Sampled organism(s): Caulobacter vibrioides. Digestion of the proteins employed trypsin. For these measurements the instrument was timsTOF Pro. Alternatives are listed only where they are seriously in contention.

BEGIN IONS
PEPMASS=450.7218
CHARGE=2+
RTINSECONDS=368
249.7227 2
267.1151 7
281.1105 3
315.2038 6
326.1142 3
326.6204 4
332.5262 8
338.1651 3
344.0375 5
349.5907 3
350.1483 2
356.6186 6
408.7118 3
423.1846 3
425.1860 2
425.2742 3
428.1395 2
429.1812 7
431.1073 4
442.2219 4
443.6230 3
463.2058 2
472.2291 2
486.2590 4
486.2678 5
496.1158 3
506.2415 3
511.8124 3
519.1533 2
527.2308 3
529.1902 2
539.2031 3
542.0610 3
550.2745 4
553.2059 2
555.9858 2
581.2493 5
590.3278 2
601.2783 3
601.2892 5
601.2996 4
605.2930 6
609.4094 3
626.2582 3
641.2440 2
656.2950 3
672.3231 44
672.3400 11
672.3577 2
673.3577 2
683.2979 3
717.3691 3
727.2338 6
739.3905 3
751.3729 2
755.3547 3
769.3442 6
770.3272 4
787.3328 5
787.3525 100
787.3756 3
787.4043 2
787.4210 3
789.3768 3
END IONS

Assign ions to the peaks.
315.2038 = y3, 486.2678 = y5, 601.2892 = y6, 672.3231 = y7, 787.3525 = y8, 683.2979 = b7, 769.3442 = y8-H2O, 770.3272 = y8-NH3

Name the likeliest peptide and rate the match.
IDADGNPAK
Est. probability: 99%

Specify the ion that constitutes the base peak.
m/z 787.3525 represents y8, namely the last 8 residues (DADGNPAK), charge 1+.

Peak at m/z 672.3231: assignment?
Identity of m/z 672.3231: y7 - the last 7 residues (ADGNPAK), charge 1+.

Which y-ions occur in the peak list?
y3, y5, y6, y7 and y8.